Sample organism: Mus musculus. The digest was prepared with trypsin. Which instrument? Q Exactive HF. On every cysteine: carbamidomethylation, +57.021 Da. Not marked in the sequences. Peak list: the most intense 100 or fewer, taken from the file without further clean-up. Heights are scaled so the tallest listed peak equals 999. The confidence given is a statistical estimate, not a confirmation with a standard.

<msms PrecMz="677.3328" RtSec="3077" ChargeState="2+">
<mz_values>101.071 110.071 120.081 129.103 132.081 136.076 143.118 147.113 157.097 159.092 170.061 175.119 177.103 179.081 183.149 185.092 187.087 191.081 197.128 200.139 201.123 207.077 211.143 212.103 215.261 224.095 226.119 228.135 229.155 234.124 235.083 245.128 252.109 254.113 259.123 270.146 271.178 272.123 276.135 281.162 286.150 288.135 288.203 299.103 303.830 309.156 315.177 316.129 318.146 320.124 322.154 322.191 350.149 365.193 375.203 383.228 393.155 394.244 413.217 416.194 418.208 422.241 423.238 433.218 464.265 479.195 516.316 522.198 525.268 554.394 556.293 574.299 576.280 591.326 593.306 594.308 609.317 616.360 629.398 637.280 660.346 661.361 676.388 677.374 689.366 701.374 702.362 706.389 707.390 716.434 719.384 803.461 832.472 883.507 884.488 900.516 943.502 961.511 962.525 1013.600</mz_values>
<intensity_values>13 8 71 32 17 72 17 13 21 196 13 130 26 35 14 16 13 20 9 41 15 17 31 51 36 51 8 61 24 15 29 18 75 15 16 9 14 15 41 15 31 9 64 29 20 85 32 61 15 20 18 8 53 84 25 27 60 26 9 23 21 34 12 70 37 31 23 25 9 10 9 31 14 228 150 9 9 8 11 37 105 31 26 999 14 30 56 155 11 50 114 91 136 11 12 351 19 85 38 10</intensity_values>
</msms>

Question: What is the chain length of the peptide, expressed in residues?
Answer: It has 10 residues.

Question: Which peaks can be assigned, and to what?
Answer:
101.071: imm Q
120.081: imm F
136.076: imm Y
159.092: imm W
175.119: y1
179.081: a1
207.077: b1
270.146: internal-PAT
322.191: y2
393.155: b2
423.238: y3
522.198: b3
574.299: y9(2+)
591.326: y5
701.374: y6-18
702.362: y6-17
719.384: y6
832.472: y7
943.502: y8-18
961.511: y8

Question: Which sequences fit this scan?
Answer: [Carbamyl]-YWEIQPATFR
Confidence: 0.85
Could also be: -

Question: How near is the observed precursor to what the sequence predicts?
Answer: Since the calculated m/z is 677.3329, the error works out to -0.2 ppm.

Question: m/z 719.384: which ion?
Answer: For m/z 719.384, the assignment is y6: the last 6 residues (QPATFR), charge 1+.

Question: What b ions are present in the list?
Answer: b1, b2 and b3.